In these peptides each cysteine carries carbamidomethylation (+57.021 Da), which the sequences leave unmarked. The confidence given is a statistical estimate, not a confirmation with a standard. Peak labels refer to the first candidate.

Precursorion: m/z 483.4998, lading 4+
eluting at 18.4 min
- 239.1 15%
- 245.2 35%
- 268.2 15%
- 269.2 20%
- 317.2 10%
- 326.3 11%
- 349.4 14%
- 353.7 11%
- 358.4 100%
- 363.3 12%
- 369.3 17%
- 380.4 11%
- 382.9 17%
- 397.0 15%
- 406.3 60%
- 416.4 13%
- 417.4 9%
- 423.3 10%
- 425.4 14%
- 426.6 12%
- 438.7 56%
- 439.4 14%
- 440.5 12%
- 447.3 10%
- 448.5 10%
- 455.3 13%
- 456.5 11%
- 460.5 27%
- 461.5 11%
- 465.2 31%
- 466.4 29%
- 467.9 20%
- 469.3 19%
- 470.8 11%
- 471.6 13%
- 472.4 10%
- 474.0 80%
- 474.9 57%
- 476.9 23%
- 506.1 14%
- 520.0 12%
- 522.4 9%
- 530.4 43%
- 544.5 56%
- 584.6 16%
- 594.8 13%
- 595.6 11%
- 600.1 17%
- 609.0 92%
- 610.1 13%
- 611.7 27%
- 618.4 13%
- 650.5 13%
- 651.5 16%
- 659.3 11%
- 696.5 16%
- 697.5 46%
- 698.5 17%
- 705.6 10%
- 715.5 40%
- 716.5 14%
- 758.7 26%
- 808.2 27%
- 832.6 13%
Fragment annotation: 317.2 y3 +VAK, 416.4 y4 +V, 618.4 y6 +MA, 715.5 y7 +P, 358.4 y7²⁺, 520.0 y10²⁺ +GHE, 584.6 y11²⁺ +E, 705.6 y13²⁺ +EI, 522.4 b4, 326.3 b5²⁺ +E, 382.9 b6²⁺ +I, 447.3 b7²⁺ +E, 544.5 b9²⁺ +GH, 609.0 b10²⁺ +E, 406.3 b10³⁺, 438.7 b11³⁺ +P, 716.5 y7 13C
Peptide: VERHEIEGHEPMAVVAK
Confidence: secure, 99%
Elemental formula: C83H135N25O26S; Theoretical neutral mass: 1929.9731 Da; Precursor error: -1.5 ppm; Intensity explained: 37%; Bond coverage: 9 of 16; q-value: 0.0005; Protein match: Bacilliredoxin BrxB (brxB, P54534); Position in protein: 117-133; Cleavage: one end was not made by the enzyme; Residues the ladder does not order: V1-H4, G8-H9, M12-A13, V15-K17

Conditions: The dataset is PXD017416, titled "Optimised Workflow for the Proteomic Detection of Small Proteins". Taxonomy: Bacillus subtilis subsp. subtilis str. 168. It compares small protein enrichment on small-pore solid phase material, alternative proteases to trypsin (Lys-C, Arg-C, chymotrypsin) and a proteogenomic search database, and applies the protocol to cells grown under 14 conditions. Sample conditions: strain: 168 trp+; material: cells (intracellular proteins); extract: Lys-C digest; method: LTQ Orbitrap Elite, CID. The peptides result from digestion with trypsin. Fragment ions were generated by CID. Fragments were measured at unit resolution, so match them within 0.5 m/z.